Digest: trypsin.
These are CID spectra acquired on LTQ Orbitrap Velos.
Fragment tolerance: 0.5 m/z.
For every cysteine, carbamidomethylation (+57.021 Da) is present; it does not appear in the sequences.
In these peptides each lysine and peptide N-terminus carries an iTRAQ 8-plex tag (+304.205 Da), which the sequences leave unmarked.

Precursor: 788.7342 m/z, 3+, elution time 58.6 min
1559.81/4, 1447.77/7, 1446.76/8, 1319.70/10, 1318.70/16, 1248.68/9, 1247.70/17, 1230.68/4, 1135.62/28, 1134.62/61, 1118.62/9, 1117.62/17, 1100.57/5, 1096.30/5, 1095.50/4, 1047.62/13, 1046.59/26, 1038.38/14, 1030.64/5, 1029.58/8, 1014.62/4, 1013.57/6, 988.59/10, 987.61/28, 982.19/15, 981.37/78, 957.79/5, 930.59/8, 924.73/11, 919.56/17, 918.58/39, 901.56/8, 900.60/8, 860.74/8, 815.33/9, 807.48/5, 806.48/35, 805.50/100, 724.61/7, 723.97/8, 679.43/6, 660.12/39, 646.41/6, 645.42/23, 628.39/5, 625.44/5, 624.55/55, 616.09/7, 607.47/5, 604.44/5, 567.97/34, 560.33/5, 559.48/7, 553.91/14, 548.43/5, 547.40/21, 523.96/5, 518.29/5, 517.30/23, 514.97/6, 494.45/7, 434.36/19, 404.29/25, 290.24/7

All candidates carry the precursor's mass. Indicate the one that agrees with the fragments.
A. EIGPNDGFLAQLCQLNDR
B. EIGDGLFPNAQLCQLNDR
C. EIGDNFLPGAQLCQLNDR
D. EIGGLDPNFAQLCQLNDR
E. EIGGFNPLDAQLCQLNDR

Candidate A: EIGPNDGFLAQLCQLNDR. b and y ions with a match: 23 for A, 18 for B, 17 for C, 18 for D and 17 for E.

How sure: 99%
Peaks accounted for:
y6 805.50
b15 2+ 981.37
b8 1134.62
b9 2+ 624.55
y7 918.58
b10 2+ 660.12
y6 isotope 806.48
b8 2+ 567.97
b8 isotope 1135.62
b7 987.61
y8 1046.59
y3 404.29
y5 645.42
y4 517.30
b2 547.40
b1 434.36
y7 isotope 919.56
y9 1117.62
b9 1247.70
b10 1318.70
b16 2+ 1038.38
y8 isotope 1047.62
b14 2+ 924.73
b7 isotope 988.59
b10 isotope 1319.70
y9 isotope 1118.62
b9 isotope 1248.68
b13 2+ 860.74
b11 2+ 723.97
b6 930.59
b11 1446.76
y2 290.24
b11 isotope 1447.77
y9 2+ 559.48
y5 isotope 646.41
y4 isotope 518.29
b2 isotope 548.43
y9-NH3 1100.57
y5-NH3 628.39
b3 604.44
y8 2+ 523.96
y10 1230.68
b12 1559.81